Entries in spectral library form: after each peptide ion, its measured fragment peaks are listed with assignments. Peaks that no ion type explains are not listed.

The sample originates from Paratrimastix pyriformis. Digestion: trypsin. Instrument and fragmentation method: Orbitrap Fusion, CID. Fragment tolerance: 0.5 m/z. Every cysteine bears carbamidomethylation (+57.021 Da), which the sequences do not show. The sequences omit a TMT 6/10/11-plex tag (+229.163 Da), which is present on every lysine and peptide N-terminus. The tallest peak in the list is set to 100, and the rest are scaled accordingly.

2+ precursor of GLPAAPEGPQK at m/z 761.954
259.28; 2 "a1"
287.25; 22 "b1"
372.34; 26 "a2"
376.32; 9 "y1"
400.35; 56 "b2"
401.19; 3 "b2 isotope"
442.86; 7 "y6^2+"
478.25; 3 "y7^2+"
540.36; 5 "a4"
568.32; 25 "b4"
569.18; 2 "b4 isotope"
601.37; 11 "y3"
611.46; 17 "a5"
639.42; 63 "b5"
658.44; 48 "y4"
753.07; 13 "parent-H2O^2+"
787.45; 3 "y5"
837.62; 3 "a7"
865.48; 25 "b7"
884.64; 100 "y6"
922.44; 5 "b8"
955.64; 20 "y7"
1026.70; 7 "y8"
1105.80; 2 "y9-H2O"
1123.71; 98 "y9"
1124.88; 19 "y9 isotope"
1147.75; 7 "b10"
Confidence in the match: very high, 99%

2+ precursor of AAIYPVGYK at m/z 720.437
273.15; 5 "a1"
301.33; 14 "b1"
344.25; 4 "a2"
372.27; 30 "b2"
376.37; 13 "y1"
377.41; 2 "y1 isotope"
457.39; 16 "a3"
485.33; 60 "b3"
486.41; 4 "b3 isotope"
539.32; 5 "y2"
596.34; 26 "y3"
648.42; 78 "b4"
649.48; 6 "b4 isotope"
695.43; 7 "y4"
711.47; 8 "parent-H2O^2+"
745.41; 2 "b5"
792.47; 100 "y5"
816.45; 2 "a6"
844.37; 9 "b6"
901.57; 4 "b7"
955.52; 56 "y6"
956.51; 7 "y6 isotope"
1064.55; 7 "b8"
1068.69; 15 "y7"
1139.75; 15 "y8"
Confidence in the match: very high, 99%

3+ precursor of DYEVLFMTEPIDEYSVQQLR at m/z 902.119
288.29; 11 "y2"
416.31; 30 "y3"
425.39; 11 "b5^2+"
498.94; 43 "b6^2+"
544.35; 80 "y4"
545.41; 20 "y4 isotope"
564.47; 27 "b7^2+"
637.29; 12 "b3"
643.34; 26 "y5"
644.36; 9 "y5 isotope"
665.60; 10 "y11-H2O^2+"
674.83; 88 "y11^2+"
679.52; 12 "b9^2+"
730.41; 64 "y6"
731.46; 22 "y6 isotope"
736.35; 29 "b4"
737.38; 13 "b4 isotope"
738.96; 11 "y12^2+"
789.42; 10 "y13^2+"
849.49; 82 "b5"
850.54; 39 "b5 isotope"
893.50; 32 "y7"
894.60; 14 "y7 isotope"
988.37; 37 "b14^2+"
996.53; 70 "b6"
997.53; 49 "b6 isotope"
1022.65; 30 "y8"
1023.54; 7 "y8 isotope"
1072.08; 25 "b16-H2O^2+"
1127.64; 40 "b7"
1128.67; 25 "b7 isotope"
1137.73; 31 "y9"
1138.74; 15 "y9 isotope"
1228.75; 20 "b8"
1229.69; 14 "b8 isotope"
1330.79; 7 "y11-NH3"
1347.84; 100 "y11"
1348.82; 75 "y11 isotope"
Confidence in the match: very high, 99%

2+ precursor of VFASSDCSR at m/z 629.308
245.22; 3 "y2-NH3"
262.19; 2 "y2"
301.37; 16 "a1"
329.26; 29 "b1"
404.20; 3 "y3-H2O"
405.18; 5 "y3-NH3"
422.18; 85 "y3"
423.08; 5 "y3 isotope"
476.24; 18 "b2"
477.31; 1 "b2 isotope"
537.12; 3 "y4"
547.38; 21 "b3"
606.29; 2 "y5-H2O"
620.35; 34 "parent-H2O^2+"
634.38; 5 "b4"
711.25; 13 "y6"
721.42; 7 "b5"
764.29; 2 "y7-H2O"
782.26; 18 "y7"
818.36; 3 "b6-H2O"
836.50; 100 "b6"
929.53; 68 "y8"
996.48; 8 "b7"
1083.59; 5 "b8"
1084.55; 2 "b8 isotope"
Confidence in the match: very high, 99%